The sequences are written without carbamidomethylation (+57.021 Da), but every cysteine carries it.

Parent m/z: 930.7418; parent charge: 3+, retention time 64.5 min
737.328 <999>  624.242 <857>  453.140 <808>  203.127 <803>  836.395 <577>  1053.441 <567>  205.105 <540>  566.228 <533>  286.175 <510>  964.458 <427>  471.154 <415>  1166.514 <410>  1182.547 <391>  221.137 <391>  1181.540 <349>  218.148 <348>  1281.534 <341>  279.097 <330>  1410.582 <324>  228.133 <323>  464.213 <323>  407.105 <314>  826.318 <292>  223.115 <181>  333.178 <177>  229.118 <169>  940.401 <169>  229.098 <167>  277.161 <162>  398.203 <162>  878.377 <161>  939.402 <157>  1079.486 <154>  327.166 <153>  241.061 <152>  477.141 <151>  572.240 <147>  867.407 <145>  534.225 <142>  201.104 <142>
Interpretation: YDATM[Oxidation]VEINPMVEDSDGAVLCMDAK
Certainty: almost certain, 99%
PTMs: oxidation on M5
Formula: C115H184N28O44S4
Calculated monoisotopic mass: 2789.1904 Da
Precursor error: +4.7 ppm
Explained intensity: 55%
Source protein: Succinate--CoA ligase [ADP-forming] subunit beta, mitochondrial (SUCLA2, O97580)
Residues: 212-236
Species: Sus scrofa
Precursor neutral mass: 2789.204 Da
Residues the ladder does not order: Y1-D2, A3-E7, P10-M11, E13-D14, G17-A18, A24-K25
Peak labels: {"218.148": "y2", "333.178": "y3", "464.213": "y4", "624.242": "y5", "737.328": "y6", "836.395": "y7", "964.458": "y9", "1079.486": "y10", "1166.514": "y11", "1410.582": "y13", "279.097": "b2", "826.318": "b7", "939.402": "b8", "1053.441": "b9", "1281.534": "b11", "201.104": "internal PM-CO", "228.133": "internal IN", "229.098": "internal PM", "229.118": "internal VE", "407.105": "internal CMD", "940.401": "b8 isotope"}

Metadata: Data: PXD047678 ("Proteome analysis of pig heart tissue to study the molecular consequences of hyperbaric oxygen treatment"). Sample species: Sus scrofa domesticus. Sample details: material: heart tissue (left ventricle); treatment: control (normobaric ventilation); extract: Triton X-100 insoluble pellet (myofilaments). Digest: trypsin. Spectra from Q Exactive, fragmentation method HCD.